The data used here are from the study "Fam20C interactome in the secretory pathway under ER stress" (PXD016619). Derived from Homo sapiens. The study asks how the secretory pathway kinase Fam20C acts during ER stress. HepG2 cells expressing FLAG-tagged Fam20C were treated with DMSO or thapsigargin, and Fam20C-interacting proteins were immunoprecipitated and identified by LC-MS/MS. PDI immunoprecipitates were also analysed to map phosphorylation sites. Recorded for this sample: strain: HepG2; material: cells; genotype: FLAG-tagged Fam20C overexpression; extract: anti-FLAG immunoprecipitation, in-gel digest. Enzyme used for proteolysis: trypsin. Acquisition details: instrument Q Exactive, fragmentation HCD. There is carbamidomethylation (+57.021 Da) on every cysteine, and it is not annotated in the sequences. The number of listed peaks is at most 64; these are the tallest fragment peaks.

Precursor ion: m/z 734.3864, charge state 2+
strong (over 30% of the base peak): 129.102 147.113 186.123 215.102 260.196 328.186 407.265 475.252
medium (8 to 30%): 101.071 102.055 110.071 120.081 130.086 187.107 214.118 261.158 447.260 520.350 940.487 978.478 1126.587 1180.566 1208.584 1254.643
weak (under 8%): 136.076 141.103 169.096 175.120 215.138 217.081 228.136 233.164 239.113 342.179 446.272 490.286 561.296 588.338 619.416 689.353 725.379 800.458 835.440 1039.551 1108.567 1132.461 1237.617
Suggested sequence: NVQSVSIIDTELK and a sodium ion in place of a proton (+21.982 Da), position not fixed by the fragments (0.90)
Organism: Homo sapiens
Marked peaks: 101.07 imm. Q, 102.06 imm. E, 129.10 y1-H2O, 130.09 y1-NH3, 147.11 y1, 169.10 int(SV-H2O), 186.12 a2, 187.11 int(SV), 214.12 b2, 228.14 int(VQ), 260.20 y2, 342.18 b3, 490.29 y4, 725.38 precursor-H2O^2, 835.44 y7-H2O, 940.49 y8, 978.48 b9, 1039.55 y9, 1108.57 y10-H2O, 1126.59 y10, 1208.58 b11, 1237.62 y11-NH3, 1254.64 y11